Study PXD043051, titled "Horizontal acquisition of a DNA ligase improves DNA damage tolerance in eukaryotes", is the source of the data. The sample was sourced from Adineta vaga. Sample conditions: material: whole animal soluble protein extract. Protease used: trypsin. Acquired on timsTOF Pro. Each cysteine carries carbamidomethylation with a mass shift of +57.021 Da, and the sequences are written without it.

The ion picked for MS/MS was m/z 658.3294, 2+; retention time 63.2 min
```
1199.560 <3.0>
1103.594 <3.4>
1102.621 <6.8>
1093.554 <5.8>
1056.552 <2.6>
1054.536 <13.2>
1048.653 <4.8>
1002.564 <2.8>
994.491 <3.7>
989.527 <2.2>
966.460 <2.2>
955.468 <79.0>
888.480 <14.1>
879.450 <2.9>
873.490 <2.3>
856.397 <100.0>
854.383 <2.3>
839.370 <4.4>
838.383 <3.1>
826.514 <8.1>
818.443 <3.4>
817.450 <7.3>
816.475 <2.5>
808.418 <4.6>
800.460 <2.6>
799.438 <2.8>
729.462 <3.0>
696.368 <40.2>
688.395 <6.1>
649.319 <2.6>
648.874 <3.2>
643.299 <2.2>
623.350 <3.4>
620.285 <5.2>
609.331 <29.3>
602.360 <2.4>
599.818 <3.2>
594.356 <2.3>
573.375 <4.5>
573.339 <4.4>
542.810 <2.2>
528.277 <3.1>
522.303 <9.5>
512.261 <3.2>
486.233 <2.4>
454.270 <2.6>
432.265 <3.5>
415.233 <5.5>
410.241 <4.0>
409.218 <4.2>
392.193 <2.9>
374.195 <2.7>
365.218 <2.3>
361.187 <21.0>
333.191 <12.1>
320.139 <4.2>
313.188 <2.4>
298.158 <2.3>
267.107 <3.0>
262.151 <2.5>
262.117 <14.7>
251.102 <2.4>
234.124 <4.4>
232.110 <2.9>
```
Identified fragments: y2 +SR at 262.151 | y3 +F at 409.218 | y4 +L at 522.303 | y5 +S at 609.331 | y6 +S at 696.368 | y7 +C at 856.397 | y8 +V at 955.468 | y9 +V at 1054.536 | b3 +GGF at 262.117 | b4 +V at 361.187 | b6 +VC at 620.285 | y3-NH3 at 392.193 | y7-H2O at 838.383 | y7-NH3 at 839.370 | a3 at 234.124 | a4 at 333.191 | prec-H2O^2 at 649.319
Proposed peptide: GGFVVCSSLFSR
Posterior probability: 0.99
PTMs: only the fixed ones
Chemical formula: C58H90N16O17S
Error: +3.9 ppm
Matched intensity: 67%
Backbone bonds with an ion: 8 of 11
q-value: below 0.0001
Source protein: GPR158/179 extracellular domain-containing protein (XAT740_LOCUS40768, A0A815UYN1)
Order taken from the database: G1-F3, S11-R12